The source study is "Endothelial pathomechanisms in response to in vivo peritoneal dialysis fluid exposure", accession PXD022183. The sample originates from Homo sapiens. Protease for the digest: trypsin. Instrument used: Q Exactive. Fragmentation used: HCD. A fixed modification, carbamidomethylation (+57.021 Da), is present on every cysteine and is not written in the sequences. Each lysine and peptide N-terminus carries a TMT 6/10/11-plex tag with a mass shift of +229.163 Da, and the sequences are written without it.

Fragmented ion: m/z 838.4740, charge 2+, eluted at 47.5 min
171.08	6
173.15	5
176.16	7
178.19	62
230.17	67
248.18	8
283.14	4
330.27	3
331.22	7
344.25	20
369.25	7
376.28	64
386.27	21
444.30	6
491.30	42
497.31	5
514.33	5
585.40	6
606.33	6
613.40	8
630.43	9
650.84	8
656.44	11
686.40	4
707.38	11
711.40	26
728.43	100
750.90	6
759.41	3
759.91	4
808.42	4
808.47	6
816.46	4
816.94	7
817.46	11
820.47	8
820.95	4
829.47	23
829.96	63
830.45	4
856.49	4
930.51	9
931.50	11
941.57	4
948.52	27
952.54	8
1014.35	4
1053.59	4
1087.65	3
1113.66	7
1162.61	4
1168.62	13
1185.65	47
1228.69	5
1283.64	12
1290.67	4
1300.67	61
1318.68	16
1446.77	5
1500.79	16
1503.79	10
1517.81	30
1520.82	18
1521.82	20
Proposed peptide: RQVDQLTN(deam)DK
Estimated probability: 99%
Modified residues: deamidation on N8; Formula: C65[13C]8H124N18[15N]2O24; Explained intensity: 66%; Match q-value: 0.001; Measured neutral mass: 1674.933 Da
Peak labels:
728.43: b4
230.17: tag ion
376.28: y1
829.96: p-NH3++
1300.67: b9
1185.65: b8
491.30: y2
948.52: y6
711.40: b4-NH3
829.47: p-H2O++
386.27: b1
1168.62: b8-NH3
1283.64: b9-NH3
931.50: y6-NH3
707.38: y4
930.51: y6-H2O
650.84: b9++
952.54: b6-NH3
613.40: b3
820.47: y5
606.33: y3
585.40: a3
497.31: b2-NH3
514.33: b2
856.49: b5
1290.67: y9
1053.59: b7-NH3
1162.61: y8